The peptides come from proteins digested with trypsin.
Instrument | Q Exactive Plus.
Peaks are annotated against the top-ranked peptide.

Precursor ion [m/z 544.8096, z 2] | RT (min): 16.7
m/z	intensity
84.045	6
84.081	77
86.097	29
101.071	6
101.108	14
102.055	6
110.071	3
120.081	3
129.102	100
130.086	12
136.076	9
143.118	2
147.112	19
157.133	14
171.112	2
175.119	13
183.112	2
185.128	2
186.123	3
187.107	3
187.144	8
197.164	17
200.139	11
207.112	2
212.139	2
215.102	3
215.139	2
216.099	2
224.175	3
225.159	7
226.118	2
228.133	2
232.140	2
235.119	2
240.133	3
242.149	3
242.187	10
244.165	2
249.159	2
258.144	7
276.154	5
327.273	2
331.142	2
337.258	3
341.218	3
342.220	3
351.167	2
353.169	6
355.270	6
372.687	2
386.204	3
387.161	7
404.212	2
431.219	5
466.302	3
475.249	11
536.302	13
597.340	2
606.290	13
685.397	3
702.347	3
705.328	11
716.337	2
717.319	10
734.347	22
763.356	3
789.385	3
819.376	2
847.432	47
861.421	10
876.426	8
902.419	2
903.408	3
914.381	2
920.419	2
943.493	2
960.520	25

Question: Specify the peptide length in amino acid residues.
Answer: It has 9 residues.

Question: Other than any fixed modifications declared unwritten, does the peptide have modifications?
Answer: No, none.

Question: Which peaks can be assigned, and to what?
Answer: 147.112 [y1 +K] | 276.154 [y2 +E] | 404.212 [y3 +Q] | 475.249 [y4 +A] | 606.290 [y5 +M] | 734.347 [y6 +Q] | 847.432 [y7 +I] | 960.520 [y8 +L] | 242.187 [b2 +KL] | 355.270 [b3 +I] | 129.102 [y1-H2O] | 130.086 [y1-NH3] | 258.144 [y2-H2O] | 386.204 [y3-H2O] | 716.337 [y6-H2O] | 717.319 [y6-NH3] | 943.493 [y8-NH3] | 224.175 [b2-H2O] | 225.159 [b2-NH3] | 337.258 [b3-H2O] | 466.302 [b4-NH3] | 597.340 [b5-NH3] | 101.108 [a1] | 327.273 [a3] | 242.149 [IQ internal] | 331.142 [QMA internal] | 84.045 [immonium E-H2O] | 84.081 [immonium K-NH3] | 86.097 [immonium L/I] | 101.071 [immonium Q] | 102.055 [immonium E]

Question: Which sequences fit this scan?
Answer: KLIQMAQEK
Match confidence: high, 99%

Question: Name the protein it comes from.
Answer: ATP-citrate synthase (NEZAVI_LOCUS9410, A0A9P0HD35), residues 591 to 599.

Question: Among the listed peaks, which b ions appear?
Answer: b2 and b3.

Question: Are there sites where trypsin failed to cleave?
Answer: 1: after K1.

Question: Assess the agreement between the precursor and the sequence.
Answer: Referenced to the computed m/z of 544.8103, the error is -1.2 ppm.